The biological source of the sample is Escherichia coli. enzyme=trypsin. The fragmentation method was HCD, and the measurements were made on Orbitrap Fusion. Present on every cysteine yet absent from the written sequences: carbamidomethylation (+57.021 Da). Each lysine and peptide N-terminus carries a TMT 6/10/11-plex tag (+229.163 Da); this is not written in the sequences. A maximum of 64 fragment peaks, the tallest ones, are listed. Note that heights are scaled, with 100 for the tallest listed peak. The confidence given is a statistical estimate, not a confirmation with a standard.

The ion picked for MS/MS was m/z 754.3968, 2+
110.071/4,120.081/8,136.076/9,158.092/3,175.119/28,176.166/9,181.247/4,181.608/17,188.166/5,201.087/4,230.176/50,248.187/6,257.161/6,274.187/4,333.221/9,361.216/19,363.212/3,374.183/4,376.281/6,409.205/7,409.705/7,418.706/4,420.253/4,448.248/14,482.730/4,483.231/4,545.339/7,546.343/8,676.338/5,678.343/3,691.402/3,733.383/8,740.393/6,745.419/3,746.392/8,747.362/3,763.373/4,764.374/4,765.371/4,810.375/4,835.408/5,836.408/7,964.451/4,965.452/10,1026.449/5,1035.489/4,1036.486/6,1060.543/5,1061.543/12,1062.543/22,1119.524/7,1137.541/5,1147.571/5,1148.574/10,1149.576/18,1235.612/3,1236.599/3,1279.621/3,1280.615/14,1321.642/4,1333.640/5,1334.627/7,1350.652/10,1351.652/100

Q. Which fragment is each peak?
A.
ion	m/z
y(1)-NH3	158.092
y(1)	175.119
y(2)-NH3	257.161
y(2)	274.187
a(1)	333.221
b(1)	361.216
a(2)	420.253
b(2)	448.248
y(5)	545.339
b(4)	676.338
y(7)	745.419
b(5)	763.373
y(10)	1060.543
y(11)	1147.571

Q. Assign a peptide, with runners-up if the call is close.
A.
- MSPMSAEATVVR, probability 99%

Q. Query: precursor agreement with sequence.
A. Theoretical m/z 754.3941; mass error +3.5 ppm.

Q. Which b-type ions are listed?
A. b1, b2, b4 and b5.

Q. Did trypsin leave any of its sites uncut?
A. Missed sites: 0.